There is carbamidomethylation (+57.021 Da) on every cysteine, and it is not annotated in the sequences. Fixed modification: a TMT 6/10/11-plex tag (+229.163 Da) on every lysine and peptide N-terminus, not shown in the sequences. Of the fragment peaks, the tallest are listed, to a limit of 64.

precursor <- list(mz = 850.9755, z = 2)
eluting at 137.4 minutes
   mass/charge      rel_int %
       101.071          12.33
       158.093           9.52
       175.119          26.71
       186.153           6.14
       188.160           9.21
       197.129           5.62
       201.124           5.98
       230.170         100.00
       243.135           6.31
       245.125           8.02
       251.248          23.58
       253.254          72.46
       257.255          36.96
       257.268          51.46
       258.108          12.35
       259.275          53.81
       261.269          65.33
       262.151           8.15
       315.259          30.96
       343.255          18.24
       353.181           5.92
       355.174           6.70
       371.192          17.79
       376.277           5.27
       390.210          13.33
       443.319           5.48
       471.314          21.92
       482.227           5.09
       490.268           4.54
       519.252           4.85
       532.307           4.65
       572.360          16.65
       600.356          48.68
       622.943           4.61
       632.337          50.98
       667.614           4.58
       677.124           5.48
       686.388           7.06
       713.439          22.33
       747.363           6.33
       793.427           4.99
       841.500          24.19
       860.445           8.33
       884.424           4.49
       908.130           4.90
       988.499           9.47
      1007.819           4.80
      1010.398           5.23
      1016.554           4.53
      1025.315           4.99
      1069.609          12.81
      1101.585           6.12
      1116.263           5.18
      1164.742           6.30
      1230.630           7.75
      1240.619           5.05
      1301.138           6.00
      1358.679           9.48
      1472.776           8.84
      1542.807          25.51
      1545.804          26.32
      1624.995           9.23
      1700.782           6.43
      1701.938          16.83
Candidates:
  LQELQIDLEQSR (firm, 99%)
Precursor error: +3.3 ppm | Matched intensity: 48% | Protein: Ribosome-binding protein 1 (MGAL_10B058790, A0A8B6CZE9) | Protein positions: 558-569 | Order not fixed by the main ion series: none
Marked peaks:
- immonium Q, 101.071
- y1-NH3, 158.093
- y1, 175.119
- cleaved tag, 230.170
- y2-NH3, 245.125
- y2, 262.151
- a1, 315.259
- b1, 343.255
- int(QEL-H2O), 353.181
- int(QEL), 371.192
- y3, 390.210
- a2, 443.319
- b2, 471.314
- y4, 519.252
- a3, 572.360
- b3, 600.356
- y5, 632.337
- b4, 713.439
- y6, 747.363
- b5, 841.500
- y7, 860.445
- y8, 988.499
- b7, 1069.609
- y9, 1101.585
- y10, 1230.630
- y11, 1358.679

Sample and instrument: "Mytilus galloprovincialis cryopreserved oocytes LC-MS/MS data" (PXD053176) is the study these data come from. Taxonomy: Mytilus galloprovincialis. Conditions of this sample: material: oocytes; multiplexed conditions: seawater control, DMSO 1.5 M, ethylene glycol 1.5 M, each cryoprotectant with flash freezing or monitored slow freezing; fraction: 4. The peptides result from digestion with trypsin. Which instrument? LTQ Orbitrap Elite.